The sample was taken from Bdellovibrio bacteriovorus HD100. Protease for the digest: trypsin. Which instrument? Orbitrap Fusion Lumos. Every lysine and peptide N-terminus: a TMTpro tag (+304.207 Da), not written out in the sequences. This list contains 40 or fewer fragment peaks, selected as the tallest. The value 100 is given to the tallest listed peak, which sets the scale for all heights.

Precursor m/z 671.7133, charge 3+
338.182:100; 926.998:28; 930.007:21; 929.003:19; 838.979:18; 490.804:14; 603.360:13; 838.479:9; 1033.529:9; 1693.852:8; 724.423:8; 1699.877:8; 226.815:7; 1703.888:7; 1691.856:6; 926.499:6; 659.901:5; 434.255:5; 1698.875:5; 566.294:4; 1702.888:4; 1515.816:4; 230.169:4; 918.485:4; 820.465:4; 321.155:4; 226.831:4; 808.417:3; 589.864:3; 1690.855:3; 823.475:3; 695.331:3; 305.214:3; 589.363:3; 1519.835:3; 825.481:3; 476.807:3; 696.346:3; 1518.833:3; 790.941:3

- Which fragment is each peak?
  y2 +YR = 338.182, y4 +ID = 566.294, y5 +E = 695.331, y6 +I = 808.417, y8 +PQ = 1033.529, b1 +E = 434.255, b3²⁺ +KN = 490.804, b5²⁺ +PQ = 603.360, b6²⁺ +I = 659.901, b7²⁺ +E = 724.423, b9²⁺ +ID = 838.479, y2-NH3 = 321.155, whole tag = 305.214, b9²⁺ M+1 = 838.979

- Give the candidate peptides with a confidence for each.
  1. EKNPQIEIDYR (prob. 0.99)

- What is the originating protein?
  Hydroxymethylbilane synthase (hemC, Q6MHU0), residues 26 to 36.

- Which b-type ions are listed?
  b1, b3, b5, b6, b7 and b9.

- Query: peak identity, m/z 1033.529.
  The ion at m/z 1033.529 is y8, corresponding to the last 8 residues (PQIEIDYR), charge 1+.

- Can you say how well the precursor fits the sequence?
  The mass error is -0.4 ppm, as the calculated m/z is 671.7135.